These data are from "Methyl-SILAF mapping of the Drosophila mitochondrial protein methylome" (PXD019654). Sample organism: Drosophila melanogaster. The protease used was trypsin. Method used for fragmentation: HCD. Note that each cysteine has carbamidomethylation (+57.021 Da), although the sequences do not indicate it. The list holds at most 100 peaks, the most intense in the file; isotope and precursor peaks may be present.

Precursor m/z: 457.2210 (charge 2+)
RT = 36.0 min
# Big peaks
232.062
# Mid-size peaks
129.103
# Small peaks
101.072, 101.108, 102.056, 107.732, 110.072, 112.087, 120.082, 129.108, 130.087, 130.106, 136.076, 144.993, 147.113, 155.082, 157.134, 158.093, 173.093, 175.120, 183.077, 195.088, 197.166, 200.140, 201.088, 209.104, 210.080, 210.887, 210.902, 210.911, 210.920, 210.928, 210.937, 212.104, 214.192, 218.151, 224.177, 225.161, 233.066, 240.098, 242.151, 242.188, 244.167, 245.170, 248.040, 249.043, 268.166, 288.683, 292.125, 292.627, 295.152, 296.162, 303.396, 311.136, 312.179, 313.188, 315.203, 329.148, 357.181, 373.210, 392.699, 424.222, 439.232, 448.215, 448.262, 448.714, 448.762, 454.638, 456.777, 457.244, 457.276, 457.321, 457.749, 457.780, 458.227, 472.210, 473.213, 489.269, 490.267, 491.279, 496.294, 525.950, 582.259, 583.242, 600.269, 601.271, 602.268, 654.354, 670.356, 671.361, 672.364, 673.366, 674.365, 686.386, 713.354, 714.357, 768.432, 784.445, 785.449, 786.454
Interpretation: EAIQCHR, almost certain
Mods: only the fixed ones
Molecular formula: C36H60N14O12S
Precursor error: +4.2 ppm
Intensity explained: 23%
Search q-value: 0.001
Protein: Large ribosomal subunit protein uL1m (mRpL1, Q9VHT5)
Protein's organism: Drosophila melanogaster
Peptide ends: one end was not made by the enzyme
Order not shown by the fragments: none
Identified fragments:
m/z 175.120: y1 +R
m/z 312.179: y2 +H
m/z 472.210: y3 +C
m/z 600.269: y4 +Q
m/z 713.354: y5 +I
m/z 357.181: y5^2+
m/z 392.699: y6^2+ +A
m/z 201.088: b2 +EA
m/z 158.093: y1-NH3
m/z 295.152: y2-NH3
m/z 582.259: y4-H2O
m/z 583.242: y4-NH3
m/z 292.125: y4-NH3^2+
m/z 183.077: b2-H2O
m/z 296.162: b3-H2O
m/z 424.222: b4-H2O
m/z 102.056: a1
m/z 173.093: a2
m/z 448.215: prec-H2O^2+
m/z 313.188: int. AIQ
m/z 101.072: immonium Q
m/z 110.072: immonium H
m/z 112.087: immonium R-NH3
m/z 292.627: y4-NH3^2+ M+1
m/z 448.714: prec-H2O^2+ M+1
m/z 473.213: y3 M+1
m/z 601.271: y4 M+1
m/z 602.268: y4 M+2
m/z 714.357: y5 M+1